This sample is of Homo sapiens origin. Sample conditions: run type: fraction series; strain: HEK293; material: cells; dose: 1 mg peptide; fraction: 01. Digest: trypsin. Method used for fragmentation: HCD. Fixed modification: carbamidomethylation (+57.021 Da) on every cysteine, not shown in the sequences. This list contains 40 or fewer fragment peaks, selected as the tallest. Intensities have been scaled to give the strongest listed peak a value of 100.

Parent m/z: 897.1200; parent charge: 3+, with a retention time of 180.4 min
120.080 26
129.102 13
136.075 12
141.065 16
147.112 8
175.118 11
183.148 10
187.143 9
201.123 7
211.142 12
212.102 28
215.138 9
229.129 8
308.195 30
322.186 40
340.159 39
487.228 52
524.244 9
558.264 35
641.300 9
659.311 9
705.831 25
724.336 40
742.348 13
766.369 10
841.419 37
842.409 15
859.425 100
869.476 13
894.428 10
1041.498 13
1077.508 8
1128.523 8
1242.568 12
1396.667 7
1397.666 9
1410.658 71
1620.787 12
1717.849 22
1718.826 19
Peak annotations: [(175.12, "y1"), (322.19, "y2"), (524.24, "y4"), (766.37, "y6"), (894.43, "y7"), (1041.50, "y8"), (1128.52, "y9"), (1242.57, "y10"), (1410.66, "y12"), (705.83, "y12++"), (1620.79, "y14"), (1717.85, "y15"), (141.07, "b1"), (212.10, "b2"), (340.16, "b3"), (487.23, "b4"), (558.26, "b5"), (659.31, "b6"), (859.43, "b8"), (641.30, "b6-H2O"), (742.35, "b7-H2O"), (841.42, "b8-H2O"), (183.15, "internal-LP-CO"), (201.12, "internal-TV"), (211.14, "internal-LP"), (308.20, "internal-LPP"), (120.08, "imm. F")]
Sequences that fit:
1) [Carbamyl]-PAQFATTVLPPIPANSFQLESDFR	almost certain, 99%
Calculated monoisotopic mass: 2688.3548 Da | Explained intensity: 80% | Cleavages seen: 18 of 23 | Source protein: RNA polymerase II-associated protein 3 (RPAP3, Q9H6T3)